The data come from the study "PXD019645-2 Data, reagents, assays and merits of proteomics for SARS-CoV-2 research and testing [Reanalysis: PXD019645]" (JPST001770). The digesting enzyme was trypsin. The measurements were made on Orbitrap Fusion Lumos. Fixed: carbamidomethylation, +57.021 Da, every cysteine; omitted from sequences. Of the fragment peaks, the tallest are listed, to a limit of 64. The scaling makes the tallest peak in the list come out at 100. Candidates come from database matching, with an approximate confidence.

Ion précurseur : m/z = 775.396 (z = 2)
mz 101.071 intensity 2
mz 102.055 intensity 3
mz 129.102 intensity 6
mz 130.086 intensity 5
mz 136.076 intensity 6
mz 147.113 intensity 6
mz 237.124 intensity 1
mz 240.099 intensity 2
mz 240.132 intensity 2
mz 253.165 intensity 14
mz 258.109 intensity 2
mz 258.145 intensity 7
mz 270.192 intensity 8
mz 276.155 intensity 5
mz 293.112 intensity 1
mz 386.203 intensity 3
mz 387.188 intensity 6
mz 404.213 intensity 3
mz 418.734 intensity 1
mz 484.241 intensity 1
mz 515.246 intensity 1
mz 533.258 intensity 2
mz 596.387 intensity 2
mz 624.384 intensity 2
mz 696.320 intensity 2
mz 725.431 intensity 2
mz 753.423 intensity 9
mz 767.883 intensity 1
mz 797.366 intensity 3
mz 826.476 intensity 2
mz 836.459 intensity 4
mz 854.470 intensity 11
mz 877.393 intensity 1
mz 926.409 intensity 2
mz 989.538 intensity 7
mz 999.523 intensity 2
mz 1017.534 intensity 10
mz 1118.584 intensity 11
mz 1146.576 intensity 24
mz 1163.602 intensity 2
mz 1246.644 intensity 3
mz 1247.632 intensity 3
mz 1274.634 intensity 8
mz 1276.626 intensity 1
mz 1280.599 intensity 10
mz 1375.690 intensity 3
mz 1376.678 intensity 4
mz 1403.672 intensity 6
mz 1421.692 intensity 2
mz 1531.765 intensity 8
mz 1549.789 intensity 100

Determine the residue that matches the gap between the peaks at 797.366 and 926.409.
The distance between the peaks is 129.043, which fits the residue mass of glutamate (E), 129.043.

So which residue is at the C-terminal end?
Lysine [K].

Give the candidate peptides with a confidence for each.
LRPGSIETYEQEK (99%)

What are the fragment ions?
y1 (147.113); y2 (276.155); y3 (404.213); y4 (533.258); y5 (696.320); y6 (797.366); y7 (926.409); y11 (1280.599); b2 (270.192); b6 (624.384); b7 (753.423); b8 (854.470); b9 (1017.534); b10 (1146.576); b11 (1274.634); b12 (1403.672); y1-H2O (129.102); y1-NH3 (130.086); y2-H2O (258.145); y3-H2O (386.203); y3-NH3 (387.188); y4-H2O (515.246); b2-NH3 (253.165); b8-H2O (836.459); b8-H2O^2+ (418.734); b9-H2O (999.523); a6 (596.387); a7 (725.431); a8 (826.476); a9 (989.538); a10 (1118.584); a11 (1246.644); a12 (1375.690); precursor (1549.789); internal EQ-H2O (240.099); internal EQ (258.109); internal YE (293.112); internal PGSIE (484.241); imm. Q (101.071); imm. E (102.055); imm. Y (136.076)

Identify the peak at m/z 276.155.
Peak at m/z 276.155, assigned y2: the last 2 residues (EK), charge 1+.